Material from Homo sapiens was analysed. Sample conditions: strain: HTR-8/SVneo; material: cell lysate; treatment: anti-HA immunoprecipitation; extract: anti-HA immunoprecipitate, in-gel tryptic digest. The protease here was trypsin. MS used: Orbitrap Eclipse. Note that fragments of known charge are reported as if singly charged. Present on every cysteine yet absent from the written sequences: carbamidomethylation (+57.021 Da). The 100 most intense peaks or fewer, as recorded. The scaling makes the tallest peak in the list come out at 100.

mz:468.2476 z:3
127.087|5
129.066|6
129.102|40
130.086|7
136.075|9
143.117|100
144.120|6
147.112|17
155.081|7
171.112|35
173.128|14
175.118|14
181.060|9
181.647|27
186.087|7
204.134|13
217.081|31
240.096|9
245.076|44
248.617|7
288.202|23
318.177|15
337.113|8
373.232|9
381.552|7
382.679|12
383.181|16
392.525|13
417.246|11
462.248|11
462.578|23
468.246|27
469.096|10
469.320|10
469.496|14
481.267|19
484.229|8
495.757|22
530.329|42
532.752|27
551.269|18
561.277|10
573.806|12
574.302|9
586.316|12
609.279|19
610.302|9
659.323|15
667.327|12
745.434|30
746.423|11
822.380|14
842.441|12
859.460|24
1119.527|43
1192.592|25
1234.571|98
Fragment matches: 175.12: y1, 288.20: y2, 417.25: y3, 530.33: y4, 373.23: y6++, 481.27: y8++, 573.81: y10++, 240.10: b2-NH3, 462.25: prec-H2O+++, 468.25: prec+++
Candidate: QQNASESKLELR (near certain)
PTMs: none
Formula: C57H99N19O22
Precursor mass error: -0.2 ppm
Share of listed intensity explained: 16%
Bonds covered: 7 of 11
Organism: Homo sapiens
Order not shown by the fragments: N3-A4, S5-E6, S7-K8